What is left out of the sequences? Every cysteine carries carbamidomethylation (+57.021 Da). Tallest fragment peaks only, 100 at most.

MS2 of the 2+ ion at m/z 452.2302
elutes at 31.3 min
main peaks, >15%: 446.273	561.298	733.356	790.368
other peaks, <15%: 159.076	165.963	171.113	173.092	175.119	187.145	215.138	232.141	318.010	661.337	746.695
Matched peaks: 159.076 internal GT; 171.113 b2; 175.119 y1; 446.273 y4; 561.298 y5; 790.368 y8
Proposed peptide: IGGDDLGTR
Estimated probability: 99%
Mods: none
Elemental formula: C36H62N12O15
Monoisotopic mass: 902.4458 Da
Error: +0.1 ppm
Bond coverage: 5 of 8
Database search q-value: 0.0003
Observed mass: 902.446 Da

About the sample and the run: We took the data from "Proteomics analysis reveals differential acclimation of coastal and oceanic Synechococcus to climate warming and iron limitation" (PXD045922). Sample details: organism: Synechococcus sp; material: cells; medium: Aquil synthetic seawater. For digestion, trypsin was used. MS instrument: Q Exactive.